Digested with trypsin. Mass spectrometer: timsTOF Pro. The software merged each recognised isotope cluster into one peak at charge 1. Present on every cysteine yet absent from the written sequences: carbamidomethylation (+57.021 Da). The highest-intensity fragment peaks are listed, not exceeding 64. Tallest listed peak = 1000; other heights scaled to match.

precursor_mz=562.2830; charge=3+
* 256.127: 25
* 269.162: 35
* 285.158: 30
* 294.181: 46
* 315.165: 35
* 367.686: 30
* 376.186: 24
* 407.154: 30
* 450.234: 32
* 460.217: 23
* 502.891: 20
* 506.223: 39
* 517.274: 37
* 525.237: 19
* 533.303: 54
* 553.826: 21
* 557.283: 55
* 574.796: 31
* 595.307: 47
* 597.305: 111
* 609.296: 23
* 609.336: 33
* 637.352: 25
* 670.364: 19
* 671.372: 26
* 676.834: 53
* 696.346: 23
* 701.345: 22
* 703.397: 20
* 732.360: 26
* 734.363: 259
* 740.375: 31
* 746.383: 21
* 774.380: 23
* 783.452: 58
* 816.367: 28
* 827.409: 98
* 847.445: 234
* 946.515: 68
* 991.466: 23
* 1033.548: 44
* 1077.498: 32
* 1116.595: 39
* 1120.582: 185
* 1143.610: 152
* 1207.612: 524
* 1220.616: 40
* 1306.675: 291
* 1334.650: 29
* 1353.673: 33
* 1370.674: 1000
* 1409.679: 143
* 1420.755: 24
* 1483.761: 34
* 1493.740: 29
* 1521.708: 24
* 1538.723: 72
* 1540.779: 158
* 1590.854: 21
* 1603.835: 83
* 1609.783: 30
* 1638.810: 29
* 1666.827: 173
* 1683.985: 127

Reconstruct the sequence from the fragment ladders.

The uncharged mass of the precursor at m/z 562.2830 (3+) is 1683.827 Da.

y series, C-terminal residue first, counted from water plus a proton (19.018):
y2 294.181: +275.163 = possibly F + K (order not shown)
y 597.305: +303.124 = possibly M(+15.99) + R (order not shown)
y 734.363: +137.058 = H
y 847.445: +113.082 = L/I
y 946.515: +99.070 = V
y 1033.548: +87.033 = S
y 1120.582: +87.034 = S
y 1207.612: +87.030 = S
y 1370.674: +163.062 = Y
y 1483.761: +113.087 = L/I
y 1540.779: +57.018 = G
Mass difference, last y ion to MH+: 144.06 = possibly G + S (order not shown)

b series, read from the N-terminus, starting from a proton (1.007):
b 315.165: +314.158 = possibly K + W, or Q + W (order not shown)
b 1538.723: +1223.558 = residues left unassigned
Last b ion to MH+ minus water: 128.10 = K

Joining the ladders at b 1538.723 and y 294.181: 147.06 = F

So far the sequence reads [144.06]GLYSSSVLH[303.124]FK, with masses in place of the unread parts. Each L may be isoleucine.

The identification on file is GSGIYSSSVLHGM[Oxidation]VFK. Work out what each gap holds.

GS accounts for the 144.06 gap (calc. 144.053).
GM[Oxidation]V accounts for the 303.124 gap (calc. 303.125).
Peptide mass: 1683.829 Da (calculated).

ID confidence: 0.99
Peak labels:
| m/z | ion |
|---|---|
| 294.181 | y2 |
| 315.165 | b4 |
| 367.686 | y6++ |
| 460.217 | b5-H2O |
| 517.274 | y9++ |
| 533.303 | y5-CH4SO |
| 595.307 | y11-H2O++ |
| 597.305 | y5 |
| 670.364 | y6-CH4SO |
| 676.834 | y12-H2O++ |
| 734.363 | y6 |
| 783.452 | y7-CH4SO |
| 847.445 | y7 |
| 946.515 | y8 |
| 1033.548 | y9 |
| 1120.582 | y10 |
| 1143.610 | y11-CH4SO |
| 1207.612 | y11 |
| 1306.675 | y12-CH4SO |
| 1370.674 | y12 |
| 1483.761 | y13 |
| 1538.723 | b15 |
| 1540.779 | y14 |